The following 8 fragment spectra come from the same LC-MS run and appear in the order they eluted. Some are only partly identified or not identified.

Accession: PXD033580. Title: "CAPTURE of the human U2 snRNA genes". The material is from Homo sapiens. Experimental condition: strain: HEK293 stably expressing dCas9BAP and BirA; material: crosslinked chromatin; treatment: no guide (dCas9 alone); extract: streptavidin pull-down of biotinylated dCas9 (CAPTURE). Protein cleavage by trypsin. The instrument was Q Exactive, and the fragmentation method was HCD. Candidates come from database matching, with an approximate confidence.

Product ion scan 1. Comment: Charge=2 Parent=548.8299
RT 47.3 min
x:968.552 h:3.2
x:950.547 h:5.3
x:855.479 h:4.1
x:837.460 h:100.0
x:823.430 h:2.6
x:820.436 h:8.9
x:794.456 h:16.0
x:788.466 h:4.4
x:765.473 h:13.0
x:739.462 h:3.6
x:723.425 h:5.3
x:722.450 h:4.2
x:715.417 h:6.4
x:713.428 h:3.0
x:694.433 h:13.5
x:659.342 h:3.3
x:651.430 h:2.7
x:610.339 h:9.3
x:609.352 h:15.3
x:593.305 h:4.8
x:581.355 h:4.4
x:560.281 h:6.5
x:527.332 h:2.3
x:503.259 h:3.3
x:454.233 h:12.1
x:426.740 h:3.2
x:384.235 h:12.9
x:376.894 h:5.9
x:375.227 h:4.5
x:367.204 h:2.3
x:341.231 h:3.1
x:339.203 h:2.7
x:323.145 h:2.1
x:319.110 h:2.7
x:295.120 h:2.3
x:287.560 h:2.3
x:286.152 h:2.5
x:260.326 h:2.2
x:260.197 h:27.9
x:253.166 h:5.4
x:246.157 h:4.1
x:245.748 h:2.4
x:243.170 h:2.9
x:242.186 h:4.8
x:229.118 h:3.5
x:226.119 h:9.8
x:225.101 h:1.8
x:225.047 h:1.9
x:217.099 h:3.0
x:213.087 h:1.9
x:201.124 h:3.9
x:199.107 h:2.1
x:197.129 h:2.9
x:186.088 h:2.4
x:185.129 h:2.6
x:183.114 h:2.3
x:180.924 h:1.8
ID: (carb)-AIRPQIDLK
Estimated confidence: moderate, 80%
Other possibilities: anything else - very weak, 20%
Assigned peaks:
x:968.552 h:3.2 ion:?
x:950.547 h:5.3 ion:b8
x:855.479 h:4.1 ion:?
x:837.460 h:100.0 ion:b7
x:823.430 h:2.6 ion:?
x:820.436 h:8.9 ion:b7-NH3
x:794.456 h:16.0 ion:?
x:788.466 h:4.4 ion:?
x:765.473 h:13.0 ion:?
x:739.462 h:3.6 ion:?
x:723.425 h:5.3 ion:?
x:722.450 h:4.2 ion:?
x:715.417 h:6.4 ion:?
x:713.428 h:3.0 ion:y6
x:694.433 h:13.5 ion:?
x:659.342 h:3.3 ion:?
x:651.430 h:2.7 ion:?
x:610.339 h:9.3 ion:?
x:609.352 h:15.3 ion:b5
x:593.305 h:4.8 ion:?
x:581.355 h:4.4 ion:a5
x:560.281 h:6.5 ion:?
x:527.332 h:2.3 ion:?
x:503.259 h:3.3 ion:?
x:454.233 h:12.1 ion:PQID internal
x:426.740 h:3.2 ion:?
x:384.235 h:12.9 ion:b3
x:376.894 h:5.9 ion:?
x:375.227 h:4.5 ion:y3
x:367.204 h:2.3 ion:b3-NH3
x:341.231 h:3.1 ion:?
x:339.203 h:2.7 ion:PQI internal
x:323.145 h:2.1 ion:?
x:319.110 h:2.7 ion:?
x:295.120 h:2.3 ion:?
x:287.560 h:2.3 ion:?
x:286.152 h:2.5 ion:?
x:260.326 h:2.2 ion:?
x:260.197 h:27.9 ion:y2
x:253.166 h:5.4 ion:?
x:246.157 h:4.1 ion:?
x:245.748 h:2.4 ion:?
x:243.170 h:2.9 ion:y2-NH3
x:242.186 h:4.8 ion:y2-H2O
x:229.118 h:3.5 ion:ID internal
x:226.119 h:9.8 ion:PQ internal
x:225.101 h:1.8 ion:?
x:225.047 h:1.9 ion:?
x:217.099 h:3.0 ion:?
x:213.087 h:1.9 ion:?
x:201.124 h:3.9 ion:ID-CO internal
x:199.107 h:2.1 ion:?
x:197.129 h:2.9 ion:?
x:186.088 h:2.4 ion:?
x:185.129 h:2.6 ion:?
x:183.114 h:2.3 ion:?
x:180.924 h:1.8 ion:?

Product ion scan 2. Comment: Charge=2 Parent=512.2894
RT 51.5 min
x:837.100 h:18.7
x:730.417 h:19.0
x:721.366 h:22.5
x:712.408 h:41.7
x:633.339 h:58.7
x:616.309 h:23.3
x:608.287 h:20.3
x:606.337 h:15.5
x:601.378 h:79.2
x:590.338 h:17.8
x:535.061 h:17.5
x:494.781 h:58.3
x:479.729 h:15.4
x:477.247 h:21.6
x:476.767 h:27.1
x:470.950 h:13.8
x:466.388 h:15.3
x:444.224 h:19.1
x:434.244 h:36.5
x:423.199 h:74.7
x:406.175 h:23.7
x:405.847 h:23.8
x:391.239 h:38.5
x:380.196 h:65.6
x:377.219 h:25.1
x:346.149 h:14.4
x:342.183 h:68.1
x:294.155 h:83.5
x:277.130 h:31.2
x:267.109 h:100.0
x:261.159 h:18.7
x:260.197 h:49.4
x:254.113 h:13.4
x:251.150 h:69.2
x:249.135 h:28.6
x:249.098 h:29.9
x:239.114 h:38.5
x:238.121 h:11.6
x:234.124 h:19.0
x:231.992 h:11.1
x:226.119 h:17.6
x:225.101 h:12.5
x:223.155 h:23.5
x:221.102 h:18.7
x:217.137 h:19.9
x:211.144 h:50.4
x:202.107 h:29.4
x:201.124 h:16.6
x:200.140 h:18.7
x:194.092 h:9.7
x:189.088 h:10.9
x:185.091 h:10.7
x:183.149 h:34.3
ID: (carb)-IHEPIMLK
Estimated confidence: strong, 85%
Other possibilities: anything else - very weak, 15%
Mods: carbamylation on the N-terminus; Error: +5.8 ppm; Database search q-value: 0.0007; Protein's organism: Homo sapiens
Assigned peaks:
x:837.100 h:18.7 ion:?
x:730.417 h:19.0 ion:y6
x:721.366 h:22.5 ion:?
x:712.408 h:41.7 ion:y6-H2O
x:633.339 h:58.7 ion:b5
x:616.309 h:23.3 ion:?
x:608.287 h:20.3 ion:?
x:606.337 h:15.5 ion:?
x:601.378 h:79.2 ion:y5
x:590.338 h:17.8 ion:?
x:535.061 h:17.5 ion:?
x:494.781 h:58.3 ion:?
x:479.729 h:15.4 ion:?
x:477.247 h:21.6 ion:HEPI internal
x:476.767 h:27.1 ion:?
x:470.950 h:13.8 ion:?
x:466.388 h:15.3 ion:?
x:444.224 h:19.1 ion:?
x:434.244 h:36.5 ion:y7²⁺
x:423.199 h:74.7 ion:b3
x:406.175 h:23.7 ion:?
x:405.847 h:23.8 ion:?
x:391.239 h:38.5 ion:y3
x:380.196 h:65.6 ion:?
x:377.219 h:25.1 ion:?
x:346.149 h:14.4 ion:?
x:342.183 h:68.1 ion:PIM internal
x:294.155 h:83.5 ion:b2
x:277.130 h:31.2 ion:?
x:267.109 h:100.0 ion:?
x:261.159 h:18.7 ion:?
x:260.197 h:49.4 ion:y2
x:254.113 h:13.4 ion:?
x:251.150 h:69.2 ion:?
x:249.135 h:28.6 ion:?
x:249.098 h:29.9 ion:?
x:239.114 h:38.5 ion:?
x:238.121 h:11.6 ion:?
x:234.124 h:19.0 ion:?
x:231.992 h:11.1 ion:?
x:226.119 h:17.6 ion:?
x:225.101 h:12.5 ion:?
x:223.155 h:23.5 ion:?
x:221.102 h:18.7 ion:?
x:217.137 h:19.9 ion:?
x:211.144 h:50.4 ion:?
x:202.107 h:29.4 ion:?
x:201.124 h:16.6 ion:?
x:200.140 h:18.7 ion:?
x:194.092 h:9.7 ion:?
x:189.088 h:10.9 ion:?
x:185.091 h:10.7 ion:?
x:183.149 h:34.3 ion:?

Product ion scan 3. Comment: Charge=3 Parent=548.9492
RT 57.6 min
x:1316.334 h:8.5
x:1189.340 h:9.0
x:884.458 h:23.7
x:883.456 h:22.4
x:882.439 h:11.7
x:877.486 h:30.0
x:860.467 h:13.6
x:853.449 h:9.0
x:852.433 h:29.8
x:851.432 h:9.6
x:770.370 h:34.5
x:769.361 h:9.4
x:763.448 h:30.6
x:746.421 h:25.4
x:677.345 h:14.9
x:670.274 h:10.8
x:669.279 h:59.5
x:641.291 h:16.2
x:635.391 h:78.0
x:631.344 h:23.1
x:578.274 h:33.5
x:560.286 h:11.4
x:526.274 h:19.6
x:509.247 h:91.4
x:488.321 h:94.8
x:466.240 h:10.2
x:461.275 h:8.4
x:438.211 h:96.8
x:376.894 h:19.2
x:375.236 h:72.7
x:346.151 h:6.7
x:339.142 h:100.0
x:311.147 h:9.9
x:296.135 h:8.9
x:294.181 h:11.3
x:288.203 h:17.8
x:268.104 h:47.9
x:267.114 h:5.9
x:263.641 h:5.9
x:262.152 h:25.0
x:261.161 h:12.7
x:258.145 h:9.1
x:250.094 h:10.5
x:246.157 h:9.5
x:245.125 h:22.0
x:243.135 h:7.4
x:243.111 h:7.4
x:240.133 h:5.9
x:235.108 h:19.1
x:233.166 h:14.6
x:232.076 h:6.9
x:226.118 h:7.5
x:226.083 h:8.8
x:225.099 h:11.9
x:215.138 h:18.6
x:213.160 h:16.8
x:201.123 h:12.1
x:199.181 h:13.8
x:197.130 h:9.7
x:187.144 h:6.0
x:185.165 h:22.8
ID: (carb)-SHAVAC(cam)VNQFIISR
Estimated confidence: strong, 90%
Mods: carbamylation on the N-terminus and carbamidomethylation on C6; Error: +3.4 ppm; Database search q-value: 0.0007; Protein's organism: Homo sapiens
Assigned peaks:
x:1316.334 h:8.5 ion:?
x:1189.340 h:9.0 ion:?
x:884.458 h:23.7 ion:?
x:883.456 h:22.4 ion:?
x:882.439 h:11.7 ion:?
x:877.486 h:30.0 ion:y7
x:860.467 h:13.6 ion:y7-NH3
x:853.449 h:9.0 ion:?
x:852.433 h:29.8 ion:?
x:851.432 h:9.6 ion:?
x:770.370 h:34.5 ion:?
x:769.361 h:9.4 ion:?
x:763.448 h:30.6 ion:y6
x:746.421 h:25.4 ion:y6-NH3
x:677.345 h:14.9 ion:?
x:670.274 h:10.8 ion:?
x:669.279 h:59.5 ion:b6
x:641.291 h:16.2 ion:?
x:635.391 h:78.0 ion:y5
x:631.344 h:23.1 ion:?
x:578.274 h:33.5 ion:?
x:560.286 h:11.4 ion:y9-NH3²⁺
x:526.274 h:19.6 ion:?
x:509.247 h:91.4 ion:b5
x:488.321 h:94.8 ion:y4
x:466.240 h:10.2 ion:?
x:461.275 h:8.4 ion:FIIS internal
x:438.211 h:96.8 ion:b4
x:376.894 h:19.2 ion:?
x:375.236 h:72.7 ion:y3
x:346.151 h:6.7 ion:?
x:339.142 h:100.0 ion:b3
x:311.147 h:9.9 ion:a3
x:296.135 h:8.9 ion:?
x:294.181 h:11.3 ion:?
x:288.203 h:17.8 ion:?
x:268.104 h:47.9 ion:b2
x:267.114 h:5.9 ion:?
x:263.641 h:5.9 ion:?
x:262.152 h:25.0 ion:y2
x:261.161 h:12.7 ion:FI internal
x:258.145 h:9.1 ion:?
x:250.094 h:10.5 ion:b2-H2O
x:246.157 h:9.5 ion:?
x:245.125 h:22.0 ion:y2-NH3
x:243.135 h:7.4 ion:?
x:243.111 h:7.4 ion:NQ internal
x:240.133 h:5.9 ion:?
x:235.108 h:19.1 ion:?
x:233.166 h:14.6 ion:FI-CO internal
x:232.076 h:6.9 ion:AC(cam) internal
x:226.118 h:7.5 ion:?
x:226.083 h:8.8 ion:?
x:225.099 h:11.9 ion:?
x:215.138 h:18.6 ion:?
x:213.160 h:16.8 ion:?
x:201.123 h:12.1 ion:IS internal
x:199.181 h:13.8 ion:?
x:197.130 h:9.7 ion:?
x:187.144 h:6.0 ion:?
x:185.165 h:22.8 ion:?

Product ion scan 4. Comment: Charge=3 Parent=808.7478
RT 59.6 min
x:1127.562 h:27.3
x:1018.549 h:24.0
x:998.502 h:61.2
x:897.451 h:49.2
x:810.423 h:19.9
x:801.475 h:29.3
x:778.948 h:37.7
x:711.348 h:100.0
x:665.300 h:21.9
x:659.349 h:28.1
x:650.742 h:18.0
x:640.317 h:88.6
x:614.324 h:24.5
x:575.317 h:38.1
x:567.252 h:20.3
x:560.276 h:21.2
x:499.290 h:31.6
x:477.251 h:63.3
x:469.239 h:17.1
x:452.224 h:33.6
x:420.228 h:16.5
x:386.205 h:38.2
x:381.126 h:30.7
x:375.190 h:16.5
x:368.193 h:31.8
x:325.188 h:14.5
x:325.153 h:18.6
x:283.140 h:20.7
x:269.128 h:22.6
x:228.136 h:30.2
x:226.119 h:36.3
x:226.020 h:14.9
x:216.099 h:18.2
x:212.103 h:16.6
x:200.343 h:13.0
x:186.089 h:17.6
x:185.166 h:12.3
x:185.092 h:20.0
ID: (carb)-DKVLTAEELNAAQTSVAYGC(cam)IK
Estimated confidence: very weak, 35%
Other possibilities: anything else - moderate, 65%
Assigned peaks:
x:1127.562 h:27.3 ion:?
x:1018.549 h:24.0 ion:?
x:998.502 h:61.2 ion:y9
x:897.451 h:49.2 ion:y8
x:810.423 h:19.9 ion:y7
x:801.475 h:29.3 ion:?
x:778.948 h:37.7 ion:?
x:711.348 h:100.0 ion:y6
x:665.300 h:21.9 ion:?
x:659.349 h:28.1 ion:?
x:650.742 h:18.0 ion:?
x:640.317 h:88.6 ion:y5
x:614.324 h:24.5 ion:b11²⁺
x:575.317 h:38.1 ion:?
x:567.252 h:20.3 ion:?
x:560.276 h:21.2 ion:?
x:499.290 h:31.6 ion:b4
x:477.251 h:63.3 ion:y4
x:469.239 h:17.1 ion:?
x:452.224 h:33.6 ion:?
x:420.228 h:16.5 ion:y3
x:386.205 h:38.2 ion:b3
x:381.126 h:30.7 ion:YGC(cam) internal
x:375.190 h:16.5 ion:?
x:368.193 h:31.8 ion:b3-H2O
x:325.188 h:14.5 ion:?
x:325.153 h:18.6 ion:?
x:283.140 h:20.7 ion:?
x:269.128 h:22.6 ion:b2-H2O
x:228.136 h:30.2 ion:LN internal
x:226.119 h:36.3 ion:?
x:226.020 h:14.9 ion:?
x:216.099 h:18.2 ion:?
x:212.103 h:16.6 ion:?
x:200.343 h:13.0 ion:?
x:186.089 h:17.6 ion:NA internal
x:185.166 h:12.3 ion:?
x:185.092 h:20.0 ion:b3-NH3²⁺

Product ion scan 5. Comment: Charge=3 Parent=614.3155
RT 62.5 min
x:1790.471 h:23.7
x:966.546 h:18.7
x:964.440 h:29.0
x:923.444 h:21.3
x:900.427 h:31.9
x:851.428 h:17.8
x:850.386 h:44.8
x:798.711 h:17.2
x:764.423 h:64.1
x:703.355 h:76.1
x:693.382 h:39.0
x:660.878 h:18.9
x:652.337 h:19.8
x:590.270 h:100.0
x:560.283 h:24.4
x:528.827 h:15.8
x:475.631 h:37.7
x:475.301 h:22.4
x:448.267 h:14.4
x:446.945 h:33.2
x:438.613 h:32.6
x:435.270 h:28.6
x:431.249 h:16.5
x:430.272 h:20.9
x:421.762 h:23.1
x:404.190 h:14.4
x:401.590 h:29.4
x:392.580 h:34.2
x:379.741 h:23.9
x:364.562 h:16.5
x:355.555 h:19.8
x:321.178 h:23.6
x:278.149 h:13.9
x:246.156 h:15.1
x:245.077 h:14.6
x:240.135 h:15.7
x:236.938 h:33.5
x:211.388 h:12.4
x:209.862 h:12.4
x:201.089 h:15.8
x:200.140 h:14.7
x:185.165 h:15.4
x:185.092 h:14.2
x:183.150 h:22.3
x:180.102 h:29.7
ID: (carb)-FRQDLM(ox)NIAGTTLSSK
Estimated confidence: very weak, 35%
Other possibilities: anything else - moderate, 65%
Assigned peaks:
x:1790.471 h:23.7 ion:?
x:966.546 h:18.7 ion:?
x:964.440 h:29.0 ion:b7
x:923.444 h:21.3 ion:?
x:900.427 h:31.9 ion:?
x:851.428 h:17.8 ion:?
x:850.386 h:44.8 ion:b6
x:798.711 h:17.2 ion:?
x:764.423 h:64.1 ion:y8
x:703.355 h:76.1 ion:b5
x:693.382 h:39.0 ion:y7
x:660.878 h:18.9 ion:?
x:652.337 h:19.8 ion:?
x:590.270 h:100.0 ion:b4
x:560.283 h:24.4 ion:?
x:528.827 h:15.8 ion:?
x:475.631 h:37.7 ion:?
x:475.301 h:22.4 ion:?
x:448.267 h:14.4 ion:?
x:446.945 h:33.2 ion:?
x:438.613 h:32.6 ion:?
x:435.270 h:28.6 ion:?
x:431.249 h:16.5 ion:?
x:430.272 h:20.9 ion:?
x:421.762 h:23.1 ion:?
x:404.190 h:14.4 ion:?
x:401.590 h:29.4 ion:?
x:392.580 h:34.2 ion:?
x:379.741 h:23.9 ion:?
x:364.562 h:16.5 ion:?
x:355.555 h:19.8 ion:?
x:321.178 h:23.6 ion:y3
x:278.149 h:13.9 ion:?
x:246.156 h:15.1 ion:?
x:245.077 h:14.6 ion:?
x:240.135 h:15.7 ion:?
x:236.938 h:33.5 ion:?
x:211.388 h:12.4 ion:?
x:209.862 h:12.4 ion:?
x:201.089 h:15.8 ion:?
x:200.140 h:14.7 ion:?
x:185.165 h:15.4 ion:?
x:185.092 h:14.2 ion:?
x:183.150 h:22.3 ion:?
x:180.102 h:29.7 ion:?

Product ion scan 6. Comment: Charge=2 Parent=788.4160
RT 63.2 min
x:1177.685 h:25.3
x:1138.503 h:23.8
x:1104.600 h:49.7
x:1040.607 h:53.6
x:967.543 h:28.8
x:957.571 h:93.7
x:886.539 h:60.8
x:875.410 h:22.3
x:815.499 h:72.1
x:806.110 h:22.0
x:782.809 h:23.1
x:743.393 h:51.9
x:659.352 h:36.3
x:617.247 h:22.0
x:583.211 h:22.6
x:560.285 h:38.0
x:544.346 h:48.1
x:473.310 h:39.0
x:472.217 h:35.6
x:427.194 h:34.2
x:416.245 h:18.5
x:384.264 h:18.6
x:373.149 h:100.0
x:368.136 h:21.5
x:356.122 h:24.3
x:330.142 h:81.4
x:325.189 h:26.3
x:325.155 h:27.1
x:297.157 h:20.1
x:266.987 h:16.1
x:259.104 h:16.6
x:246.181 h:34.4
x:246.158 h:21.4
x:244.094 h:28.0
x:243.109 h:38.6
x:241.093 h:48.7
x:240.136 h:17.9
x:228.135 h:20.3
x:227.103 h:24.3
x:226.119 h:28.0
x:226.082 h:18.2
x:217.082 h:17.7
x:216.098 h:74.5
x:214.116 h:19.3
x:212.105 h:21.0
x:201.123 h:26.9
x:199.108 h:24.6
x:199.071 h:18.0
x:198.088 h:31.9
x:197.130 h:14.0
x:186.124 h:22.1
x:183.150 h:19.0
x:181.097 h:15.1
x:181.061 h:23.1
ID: (carb)-SQNVM(ox)AAASIANIVK
Estimated confidence: moderate, 80%
Other possibilities: anything else - very weak, 20%
Assigned peaks:
x:1177.685 h:25.3 ion:?
x:1138.503 h:23.8 ion:?
x:1104.600 h:49.7 ion:y11
x:1040.607 h:53.6 ion:y11-CH4SO
x:967.543 h:28.8 ion:?
x:957.571 h:93.7 ion:y10
x:886.539 h:60.8 ion:y9
x:875.410 h:22.3 ion:?
x:815.499 h:72.1 ion:y8
x:806.110 h:22.0 ion:?
x:782.809 h:23.1 ion:?
x:743.393 h:51.9 ion:?
x:659.352 h:36.3 ion:y13²⁺
x:617.247 h:22.0 ion:?
x:583.211 h:22.6 ion:?
x:560.285 h:38.0 ion:?
x:544.346 h:48.1 ion:y5
x:473.310 h:39.0 ion:y4
x:472.217 h:35.6 ion:b4
x:427.194 h:34.2 ion:?
x:416.245 h:18.5 ion:?
x:384.264 h:18.6 ion:?
x:373.149 h:100.0 ion:b3
x:368.136 h:21.5 ion:?
x:356.122 h:24.3 ion:b3-NH3
x:330.142 h:81.4 ion:?
x:325.189 h:26.3 ion:?
x:325.155 h:27.1 ion:?
x:297.157 h:20.1 ion:?
x:266.987 h:16.1 ion:?
x:259.104 h:16.6 ion:b2
x:246.181 h:34.4 ion:y2
x:246.158 h:21.4 ion:?
x:244.094 h:28.0 ion:?
x:243.109 h:38.6 ion:?
x:241.093 h:48.7 ion:b2-H2O
x:240.136 h:17.9 ion:?
x:228.135 h:20.3 ion:?
x:227.103 h:24.3 ion:?
x:226.119 h:28.0 ion:?
x:226.082 h:18.2 ion:?
x:217.082 h:17.7 ion:?
x:216.098 h:74.5 ion:?
x:214.116 h:19.3 ion:?
x:212.105 h:21.0 ion:?
x:201.123 h:26.9 ion:?
x:199.108 h:24.6 ion:?
x:199.071 h:18.0 ion:?
x:198.088 h:31.9 ion:?
x:197.130 h:14.0 ion:?
x:186.124 h:22.1 ion:?
x:183.150 h:19.0 ion:?
x:181.097 h:15.1 ion:?
x:181.061 h:23.1 ion:?

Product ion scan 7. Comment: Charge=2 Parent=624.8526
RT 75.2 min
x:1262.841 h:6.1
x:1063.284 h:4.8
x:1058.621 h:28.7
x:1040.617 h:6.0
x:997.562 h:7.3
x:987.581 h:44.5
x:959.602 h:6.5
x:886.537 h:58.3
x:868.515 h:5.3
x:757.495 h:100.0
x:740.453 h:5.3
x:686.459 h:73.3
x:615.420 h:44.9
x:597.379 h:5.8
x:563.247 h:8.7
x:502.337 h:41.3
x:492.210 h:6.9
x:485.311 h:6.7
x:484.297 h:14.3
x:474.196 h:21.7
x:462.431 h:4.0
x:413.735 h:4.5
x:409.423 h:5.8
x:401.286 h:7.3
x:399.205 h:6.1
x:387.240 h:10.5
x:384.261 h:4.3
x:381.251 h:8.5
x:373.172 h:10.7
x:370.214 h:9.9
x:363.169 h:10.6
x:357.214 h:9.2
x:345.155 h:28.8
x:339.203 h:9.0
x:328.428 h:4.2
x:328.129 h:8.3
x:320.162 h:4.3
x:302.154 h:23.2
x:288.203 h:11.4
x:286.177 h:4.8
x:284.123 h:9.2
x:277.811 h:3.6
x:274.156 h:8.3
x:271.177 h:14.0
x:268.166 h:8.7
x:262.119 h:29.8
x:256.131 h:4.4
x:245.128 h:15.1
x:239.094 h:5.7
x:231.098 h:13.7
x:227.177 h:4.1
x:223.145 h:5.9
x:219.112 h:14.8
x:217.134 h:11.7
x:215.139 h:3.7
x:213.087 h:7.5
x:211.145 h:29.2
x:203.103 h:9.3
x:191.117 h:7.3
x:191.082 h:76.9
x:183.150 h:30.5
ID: (carb)-FATEAAITILR
Estimated confidence: strong, 90%
Mods: carbamylation on the N-terminus; Error: +2.6 ppm; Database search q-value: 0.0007; Protein's organism: Homo sapiens
Assigned peaks:
x:1262.841 h:6.1 ion:?
x:1063.284 h:4.8 ion:?
x:1058.621 h:28.7 ion:y10
x:1040.617 h:6.0 ion:y10-H2O
x:997.562 h:7.3 ion:?
x:987.581 h:44.5 ion:y9
x:959.602 h:6.5 ion:?
x:886.537 h:58.3 ion:y8
x:868.515 h:5.3 ion:?
x:757.495 h:100.0 ion:y7
x:740.453 h:5.3 ion:?
x:686.459 h:73.3 ion:y6
x:615.420 h:44.9 ion:y5
x:597.379 h:5.8 ion:?
x:563.247 h:8.7 ion:b5
x:502.337 h:41.3 ion:y4
x:492.210 h:6.9 ion:b4
x:485.311 h:6.7 ion:y4-NH3
x:484.297 h:14.3 ion:?
x:474.196 h:21.7 ion:b4-H2O
x:462.431 h:4.0 ion:?
x:413.735 h:4.5 ion:?
x:409.423 h:5.8 ion:?
x:401.286 h:7.3 ion:y3
x:399.205 h:6.1 ion:?
x:387.240 h:10.5 ion:?
x:384.261 h:4.3 ion:y3-NH3
x:381.251 h:8.5 ion:?
x:373.172 h:10.7 ion:ATEA internal
x:370.214 h:9.9 ion:?
x:363.169 h:10.6 ion:b3
x:357.214 h:9.2 ion:AAIT internal
x:345.155 h:28.8 ion:b3-H2O
x:339.203 h:9.0 ion:?
x:328.428 h:4.2 ion:?
x:328.129 h:8.3 ion:?
x:320.162 h:4.3 ion:?
x:302.154 h:23.2 ion:?
x:288.203 h:11.4 ion:y2
x:286.177 h:4.8 ion:AIT internal
x:284.123 h:9.2 ion:?
x:277.811 h:3.6 ion:?
x:274.156 h:8.3 ion:?
x:271.177 h:14.0 ion:y2-NH3
x:268.166 h:8.7 ion:AIT-H2O internal
x:262.119 h:29.8 ion:b2
x:256.131 h:4.4 ion:?
x:245.128 h:15.1 ion:?
x:239.094 h:5.7 ion:?
x:231.098 h:13.7 ion:TE internal
x:227.177 h:4.1 ion:IL internal
x:223.145 h:5.9 ion:?
x:219.112 h:14.8 ion:?
x:217.134 h:11.7 ion:?
x:215.139 h:3.7 ion:IT internal
x:213.087 h:7.5 ion:TE-H2O internal
x:211.145 h:29.2 ion:?
x:203.103 h:9.3 ion:TE-CO internal
x:191.117 h:7.3 ion:?
x:191.082 h:76.9 ion:b1
x:183.150 h:30.5 ion:?

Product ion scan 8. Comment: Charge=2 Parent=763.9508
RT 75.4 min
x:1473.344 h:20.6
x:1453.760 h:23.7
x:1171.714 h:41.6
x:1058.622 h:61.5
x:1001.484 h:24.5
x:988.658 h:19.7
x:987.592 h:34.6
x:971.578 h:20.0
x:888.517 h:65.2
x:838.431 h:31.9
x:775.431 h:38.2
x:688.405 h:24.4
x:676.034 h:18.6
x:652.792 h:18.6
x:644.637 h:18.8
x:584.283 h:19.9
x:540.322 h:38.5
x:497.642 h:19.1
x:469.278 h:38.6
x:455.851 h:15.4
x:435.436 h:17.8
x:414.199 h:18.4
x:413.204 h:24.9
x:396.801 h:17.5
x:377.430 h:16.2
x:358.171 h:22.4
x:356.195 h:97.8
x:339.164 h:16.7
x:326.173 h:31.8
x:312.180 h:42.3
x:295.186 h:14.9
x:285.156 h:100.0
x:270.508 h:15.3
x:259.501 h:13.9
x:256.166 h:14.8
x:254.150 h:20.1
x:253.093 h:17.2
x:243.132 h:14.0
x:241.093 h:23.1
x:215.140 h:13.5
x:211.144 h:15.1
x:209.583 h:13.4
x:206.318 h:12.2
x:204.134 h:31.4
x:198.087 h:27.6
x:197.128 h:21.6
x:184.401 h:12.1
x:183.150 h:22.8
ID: (carb)-QIALAVLSTELAVR
Estimated confidence: strong, 90%
Mods: carbamylation on the N-terminus; Error: +2.8 ppm; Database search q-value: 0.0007; Protein's organism: Homo sapiens
Assigned peaks:
x:1473.344 h:20.6 ion:?
x:1453.760 h:23.7 ion:?
x:1171.714 h:41.6 ion:y11
x:1058.622 h:61.5 ion:y10
x:1001.484 h:24.5 ion:?
x:988.658 h:19.7 ion:?
x:987.592 h:34.6 ion:y9
x:971.578 h:20.0 ion:?
x:888.517 h:65.2 ion:y8
x:838.431 h:31.9 ion:?
x:775.431 h:38.2 ion:y7
x:688.405 h:24.4 ion:y6
x:676.034 h:18.6 ion:?
x:652.792 h:18.6 ion:?
x:644.637 h:18.8 ion:?
x:584.283 h:19.9 ion:?
x:540.322 h:38.5 ion:b5
x:497.642 h:19.1 ion:?
x:469.278 h:38.6 ion:b4
x:455.851 h:15.4 ion:?
x:435.436 h:17.8 ion:?
x:414.199 h:18.4 ion:?
x:413.204 h:24.9 ion:?
x:396.801 h:17.5 ion:?
x:377.430 h:16.2 ion:?
x:358.171 h:22.4 ion:?
x:356.195 h:97.8 ion:b3
x:339.164 h:16.7 ion:b3-NH3
x:326.173 h:31.8 ion:?
x:312.180 h:42.3 ion:?
x:295.186 h:14.9 ion:?
x:285.156 h:100.0 ion:b2
x:270.508 h:15.3 ion:?
x:259.501 h:13.9 ion:?
x:256.166 h:14.8 ion:ALA internal
x:254.150 h:20.1 ion:?
x:253.093 h:17.2 ion:?
x:243.132 h:14.0 ion:?
x:241.093 h:23.1 ion:?
x:215.140 h:13.5 ion:?
x:211.144 h:15.1 ion:?
x:209.583 h:13.4 ion:?
x:206.318 h:12.2 ion:?
x:204.134 h:31.4 ion:?
x:198.087 h:27.6 ion:?
x:197.128 h:21.6 ion:?
x:184.401 h:12.1 ion:?
x:183.150 h:22.8 ion:?